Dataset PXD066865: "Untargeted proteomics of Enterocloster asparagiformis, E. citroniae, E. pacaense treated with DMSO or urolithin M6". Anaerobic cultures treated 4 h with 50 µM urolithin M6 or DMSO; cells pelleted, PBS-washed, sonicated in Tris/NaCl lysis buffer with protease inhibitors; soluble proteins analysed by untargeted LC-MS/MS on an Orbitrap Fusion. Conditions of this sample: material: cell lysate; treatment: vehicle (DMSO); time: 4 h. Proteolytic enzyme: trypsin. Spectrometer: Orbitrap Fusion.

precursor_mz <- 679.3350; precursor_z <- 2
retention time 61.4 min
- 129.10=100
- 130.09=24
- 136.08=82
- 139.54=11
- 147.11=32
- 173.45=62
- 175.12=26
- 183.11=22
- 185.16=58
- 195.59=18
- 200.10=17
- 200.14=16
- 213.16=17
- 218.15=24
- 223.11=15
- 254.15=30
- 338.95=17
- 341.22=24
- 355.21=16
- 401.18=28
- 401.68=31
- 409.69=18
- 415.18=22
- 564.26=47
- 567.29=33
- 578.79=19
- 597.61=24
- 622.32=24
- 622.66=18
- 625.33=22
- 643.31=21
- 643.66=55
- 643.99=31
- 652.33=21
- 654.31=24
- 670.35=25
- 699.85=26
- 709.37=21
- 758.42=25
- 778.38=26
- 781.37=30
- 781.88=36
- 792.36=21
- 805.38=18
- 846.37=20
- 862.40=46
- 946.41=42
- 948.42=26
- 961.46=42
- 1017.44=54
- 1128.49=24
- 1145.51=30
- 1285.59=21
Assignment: IVQAYESYEQK (prob. 99%)
Mods: none
Formula: C61H92N14O21
Matched intensity: 35%
Cleavages seen: 5 of 10
Source protein: PhoH-like protein (WMQ36_30230, A0ABV1DFV9)
Position in protein: 308-318
Order not shown by the fragments: I1-V2, Y5-E6, S7-Q10
Fragment matches:
- 129.10=100 <y1-H2O>
- 130.09=24 <y1-NH3>
- 136.08=82 <imm(Y)>
- 139.54=11 <?>
- 147.11=32 <y1>
- 173.45=62 <?>
- 175.12=26 <?>
- 183.11=22 <?>
- 185.16=58 <a2>
- 195.59=18 <?>
- 200.10=17 <?>
- 200.14=16 <?>
- 213.16=17 <b2>
- 218.15=24 <?>
- 223.11=15 <?>
- 254.15=30 <?>
- 338.95=17 <?>
- 341.22=24 <b3>
- 355.21=16 <?>
- 401.18=28 <?>
- 401.68=31 <?>
- 409.69=18 <?>
- 415.18=22 <?>
- 564.26=47 <y9-H2O++>
- 567.29=33 <?>
- 578.79=19 <?>
- 597.61=24 <?>
- 622.32=24 <?>
- 622.66=18 <?>
- 625.33=22 <?>
- 643.31=21 <?>
- 643.66=55 <?>
- 643.99=31 <?>
- 652.33=21 <?>
- 654.31=24 <y5>
- 670.35=25 <?>
- 699.85=26 <?>
- 709.37=21 <?>
- 758.42=25 <?>
- 778.38=26 <?>
- 781.37=30 <?>
- 781.88=36 <?>
- 792.36=21 <?>
- 805.38=18 <?>
- 846.37=20 <?>
- 862.40=46 <?>
- 946.41=42 <y7>
- 948.42=26 <?>
- 961.46=42 <?>
- 1017.44=54 <y8>
- 1128.49=24 <y9-NH3>
- 1145.51=30 <y9>
- 1285.59=21 <?>